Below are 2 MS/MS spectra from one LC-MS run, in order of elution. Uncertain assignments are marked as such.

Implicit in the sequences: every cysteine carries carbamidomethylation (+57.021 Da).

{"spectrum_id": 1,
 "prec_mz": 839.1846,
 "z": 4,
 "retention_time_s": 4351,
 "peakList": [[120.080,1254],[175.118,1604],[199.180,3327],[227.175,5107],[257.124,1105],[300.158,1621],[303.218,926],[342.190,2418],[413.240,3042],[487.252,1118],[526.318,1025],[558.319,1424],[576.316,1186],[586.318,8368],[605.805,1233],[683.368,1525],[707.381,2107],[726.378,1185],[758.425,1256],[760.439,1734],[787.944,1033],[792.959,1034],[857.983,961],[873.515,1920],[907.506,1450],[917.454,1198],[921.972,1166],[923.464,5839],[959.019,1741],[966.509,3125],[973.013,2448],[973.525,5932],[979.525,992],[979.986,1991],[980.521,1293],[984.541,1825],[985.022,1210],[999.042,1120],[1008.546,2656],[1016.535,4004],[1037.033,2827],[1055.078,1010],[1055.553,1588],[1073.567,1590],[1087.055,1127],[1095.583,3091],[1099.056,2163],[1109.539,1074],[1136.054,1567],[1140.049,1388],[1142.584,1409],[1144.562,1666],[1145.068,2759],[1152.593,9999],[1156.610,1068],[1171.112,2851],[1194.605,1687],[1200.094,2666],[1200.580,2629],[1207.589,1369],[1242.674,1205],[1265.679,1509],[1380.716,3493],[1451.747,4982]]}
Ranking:
- KSEAAVPPWVDTNDEETIQQQILALSADKR with an M+1 precursor 75%
- KSEAAVPPWVDTN[Deamidated]DEETIQQQILALSADKR 15%
From protein: Synapse-associated protein 1 (SYAP1, Q96A49)
Matched peaks (best match): 586.318 [b6] | 1380.716 [b25-NH3++] | 966.509 [b9] | 1145.068 [y20++ iso1] | 342.190 [b7++] | 873.515 [y8] | 760.439 [y7] | 1144.562 [y20++] | 175.118 [y1] | 1136.054 [y20-NH3++] | 683.368 [b7] | 576.316 [y5] | 1087.055 [y19++] | 487.252 [b5] | 792.959 [y14++] | 979.525 [y17++] | 303.218 [y2]

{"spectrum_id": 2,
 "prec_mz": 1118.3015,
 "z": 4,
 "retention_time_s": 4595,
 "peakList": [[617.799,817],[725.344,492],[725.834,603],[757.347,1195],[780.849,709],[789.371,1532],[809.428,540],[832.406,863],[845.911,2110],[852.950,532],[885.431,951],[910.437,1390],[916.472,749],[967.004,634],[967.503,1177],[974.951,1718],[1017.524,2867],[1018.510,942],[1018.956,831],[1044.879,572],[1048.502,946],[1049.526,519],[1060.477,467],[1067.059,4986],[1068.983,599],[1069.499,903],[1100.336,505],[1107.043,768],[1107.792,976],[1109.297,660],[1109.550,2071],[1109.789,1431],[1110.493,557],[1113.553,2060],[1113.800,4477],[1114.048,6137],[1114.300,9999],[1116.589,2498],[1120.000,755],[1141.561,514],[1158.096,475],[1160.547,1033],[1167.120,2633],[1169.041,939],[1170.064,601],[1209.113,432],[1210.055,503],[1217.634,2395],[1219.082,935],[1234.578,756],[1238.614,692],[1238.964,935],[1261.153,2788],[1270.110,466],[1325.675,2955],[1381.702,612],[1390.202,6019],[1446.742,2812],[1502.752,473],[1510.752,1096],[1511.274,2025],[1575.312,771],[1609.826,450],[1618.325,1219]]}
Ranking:
- NREELDKYWSQQIEESTTVVTTQSAEVGAAETTLTELRR with an M+1 precursor 90%
Bonds covered: 16 of 38
From protein: Keratin, type I cytoskeletal 18 (KRT18, P05783)
Matched peaks: 1114.300 [precursor-NH3++++ iso2] | 1114.048 [precursor-NH3++++ iso1] | 1390.202 [y26++] | 1067.059 [y20++] | 1113.800 [precursor-NH3++++] | 1325.675 [y25++] | 1017.524 [y19++] | 1446.742 [y27++] | 1261.153 [y24++] | 1167.120 [y22++] | 1116.589 [y21++] | 1217.634 [y23++] | 845.911 [b13++] | 1113.553 [precursor-H2O++++] | 974.951 [b15++] | 789.371 [b12++] | 910.437 [b14++] | 1618.325 [y30++] | 757.347 [b6] | 967.503 [y18++ iso1] | 1510.752 [y28++] | 1160.547 [b19-NH3++] | 885.431 [b7] | 1048.502 [b8] | 1169.041 [b19++] | 617.799 [b9++] | 1234.578 [b9] | 916.472 [y17++] | 780.849 [b12-NH3++] | 967.004 [y18++] | 1381.702 [y26-NH3++] | 1068.983 [b17++] | 1110.493 [b18-H2O++] | 1210.055 [b20-NH3++] | 725.344 [b11++] | 1158.096 [y22-H2O++] | 1060.477 [b17-NH3++] | 1609.826 [y30-NH3++] | 1209.113 [y23-NH3++]

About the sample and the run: The sample was prepared from Homo sapiens. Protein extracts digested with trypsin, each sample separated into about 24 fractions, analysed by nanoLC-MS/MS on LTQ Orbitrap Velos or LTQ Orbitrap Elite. Proteins were subjected to digestion with trypsin. These are HCD spectra.